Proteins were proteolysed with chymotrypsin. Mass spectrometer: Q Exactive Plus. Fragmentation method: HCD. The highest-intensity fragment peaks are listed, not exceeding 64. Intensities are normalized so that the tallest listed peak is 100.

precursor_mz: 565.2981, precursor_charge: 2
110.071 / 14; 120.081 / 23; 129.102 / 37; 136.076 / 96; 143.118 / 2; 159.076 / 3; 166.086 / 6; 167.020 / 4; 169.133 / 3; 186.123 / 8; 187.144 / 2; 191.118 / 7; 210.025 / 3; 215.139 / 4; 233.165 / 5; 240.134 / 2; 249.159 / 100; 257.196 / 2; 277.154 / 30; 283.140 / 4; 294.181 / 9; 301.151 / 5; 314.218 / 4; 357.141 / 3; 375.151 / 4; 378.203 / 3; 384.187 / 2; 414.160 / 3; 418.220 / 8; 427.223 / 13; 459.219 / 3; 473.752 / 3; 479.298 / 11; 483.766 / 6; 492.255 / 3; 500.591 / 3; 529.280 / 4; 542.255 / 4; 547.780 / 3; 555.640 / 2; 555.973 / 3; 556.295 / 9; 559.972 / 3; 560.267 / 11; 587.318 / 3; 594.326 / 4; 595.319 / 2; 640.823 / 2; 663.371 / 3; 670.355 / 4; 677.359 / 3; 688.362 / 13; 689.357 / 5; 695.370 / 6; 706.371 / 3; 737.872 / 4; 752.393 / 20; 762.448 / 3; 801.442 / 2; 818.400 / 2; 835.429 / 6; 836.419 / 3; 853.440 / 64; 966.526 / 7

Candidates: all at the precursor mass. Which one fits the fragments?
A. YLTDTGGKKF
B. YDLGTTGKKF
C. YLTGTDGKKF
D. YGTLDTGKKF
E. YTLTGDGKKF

Best fit: C

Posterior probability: 0.99
Ions assigned:
m/z 166.09: y1 +F
m/z 294.18: y2 +K
m/z 479.30: y4 +GK
m/z 594.33: y5 +D
m/z 695.37: y6 +T
m/z 752.39: y7 +G
m/z 853.44: y8 +T
m/z 427.22: y8^2
m/z 966.53: y9 +L
m/z 483.77: y9^2
m/z 277.15: b2 +YL
m/z 378.20: b3 +T
m/z 836.42: b8
m/z 677.36: y6-H2O
m/z 835.43: y8-H2O
m/z 418.22: y8-H2O^2
m/z 818.40: b8-H2O
m/z 473.75: b9-H2O^2
m/z 249.16: a2
m/z 556.30: prec-H2O^2
m/z 159.08: internal TG
m/z 186.12: internal GK
m/z 187.14: internal LT-CO
m/z 215.14: internal LT
m/z 257.20: internal KK
m/z 301.15: internal DGK
m/z 314.22: internal GKK
m/z 375.15: internal TGTD
m/z 120.08: F immonium
m/z 136.08: Y immonium